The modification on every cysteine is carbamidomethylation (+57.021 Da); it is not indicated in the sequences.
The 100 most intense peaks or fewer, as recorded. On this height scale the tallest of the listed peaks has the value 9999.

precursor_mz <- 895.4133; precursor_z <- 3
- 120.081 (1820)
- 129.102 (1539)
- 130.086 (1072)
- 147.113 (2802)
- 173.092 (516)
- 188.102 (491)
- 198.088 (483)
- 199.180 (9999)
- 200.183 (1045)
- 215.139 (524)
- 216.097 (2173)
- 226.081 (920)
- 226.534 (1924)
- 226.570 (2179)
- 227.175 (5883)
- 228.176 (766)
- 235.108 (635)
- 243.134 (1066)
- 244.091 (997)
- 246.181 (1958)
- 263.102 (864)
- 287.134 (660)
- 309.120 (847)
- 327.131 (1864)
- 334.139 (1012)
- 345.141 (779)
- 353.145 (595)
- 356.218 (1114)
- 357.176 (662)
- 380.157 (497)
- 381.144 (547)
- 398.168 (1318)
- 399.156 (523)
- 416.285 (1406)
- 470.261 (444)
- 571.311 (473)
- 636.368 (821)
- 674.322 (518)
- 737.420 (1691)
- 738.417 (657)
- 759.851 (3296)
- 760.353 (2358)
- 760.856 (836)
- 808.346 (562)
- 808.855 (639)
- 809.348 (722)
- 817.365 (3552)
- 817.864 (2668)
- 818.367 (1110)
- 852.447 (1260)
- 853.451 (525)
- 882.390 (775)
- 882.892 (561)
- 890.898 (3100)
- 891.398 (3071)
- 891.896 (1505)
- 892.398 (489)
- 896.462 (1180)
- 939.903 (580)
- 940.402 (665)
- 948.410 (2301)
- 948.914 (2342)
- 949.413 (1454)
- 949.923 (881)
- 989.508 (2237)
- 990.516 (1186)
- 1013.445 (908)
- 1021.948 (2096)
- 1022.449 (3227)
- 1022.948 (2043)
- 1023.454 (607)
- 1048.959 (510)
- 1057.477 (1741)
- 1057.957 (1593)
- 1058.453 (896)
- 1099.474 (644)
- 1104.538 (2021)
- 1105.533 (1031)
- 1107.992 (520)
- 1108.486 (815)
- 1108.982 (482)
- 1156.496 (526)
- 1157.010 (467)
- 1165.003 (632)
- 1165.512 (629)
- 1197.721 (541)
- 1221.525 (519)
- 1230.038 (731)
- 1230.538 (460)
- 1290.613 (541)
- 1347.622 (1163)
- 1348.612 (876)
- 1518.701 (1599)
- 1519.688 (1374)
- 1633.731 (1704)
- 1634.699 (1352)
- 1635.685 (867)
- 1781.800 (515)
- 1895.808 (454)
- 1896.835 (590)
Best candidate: LLENTAFDFN[Deamidated]GNGWDHDTGYGLVK - 0.99
Calculated mass: 2683.2191 Da
Explained intensity: 84%
Bonds covered: 19 of 23
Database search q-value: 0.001
Source protein: Fervidolysin (fls, Q93LQ6)
Position in protein: 437-460
Measured neutral mass: 2683.218 Da
Residues whose order the peaks leave open: G11-N12, G19-Y20, G21-L22
Matched peaks: 147.11 = y1, 246.18 = y2, 416.29 = y4, 636.37 = y6, 737.42 = y7, 852.45 = y8, 989.51 = y9, 1104.54 = y10, 1290.61 = y11, 1347.62 = y12, 674.32 = y12²⁺, 1518.70 = y14, 759.85 = y14²⁺, 1633.73 = y15, 817.37 = y15²⁺, 890.90 = y16²⁺, 1895.81 = y17, 948.41 = y17²⁺, 1021.95 = y18²⁺, 1057.48 = y19²⁺, 1107.99 = y20²⁺, 1165.00 = y21²⁺, 227.18 = b2, 356.22 = b3, 470.26 = b4, 571.31 = b5, 129.10 = y1-H2O, 130.09 = y1-NH3, 808.35 = y15-H2O²⁺, 808.86 = y15-NH3²⁺, 882.39 = y16-NH3²⁺, 939.90 = y17-NH3²⁺, 1013.45 = y18-NH3²⁺, 1048.96 = y19-NH3²⁺, 1099.47 = y20-NH3²⁺, 1156.50 = y21-NH3²⁺, 199.18 = a2, 173.09 = internal TA, 188.10 = internal NT-CO, 198.09 = internal NT-H2O, 215.14 = internal LE-CO, 216.10 = internal NT, 226.08 = internal EN-H2O, 235.11 = internal FD-CO, 243.13 = internal LE, 244.09 = internal EN, 263.10 = internal FD, 287.13 = internal NTA, 327.13 = internal ENT-H2O, 334.14 = internal AFD, 345.14 = internal ENT, 357.18 = internal LEN, 120.08 = imm(F), 200.18 = a2 M+1, 228.18 = b2 M+1, 738.42 = y7 M+1, 760.35 = y14²⁺ M+1, 760.86 = y14²⁺ M+2, 817.86 = y15²⁺ M+1, 818.37 = y15²⁺ M+2, 853.45 = y8 M+1, 882.89 = y16-NH3²⁺ M+1, 891.40 = y16²⁺ M+1, 891.90 = y16²⁺ M+2, 892.40 = y16²⁺ M+3, 940.40 = y17-NH3²⁺ M+1, 948.91 = y17²⁺ M+1, 949.41 = y17²⁺ M+2, 949.92 = y17²⁺ M+3, 990.52 = y9 M+1, 1022.45 = y18²⁺ M+1, 1022.95 = y18²⁺ M+2, 1023.45 = y18²⁺ M+3, 1105.53 = y10 M+1, 1108.49 = y20²⁺ M+1, 1108.98 = y20²⁺ M+2, 1165.51 = y21²⁺ M+1

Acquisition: The sample analysed here came from Fervidobacterium pennivorans DSM 9078. The sample: strain: DSM 9078; genome: CP003260. The digest was prepared with trypsin. These spectra were measured on Orbitrap Exploris 480.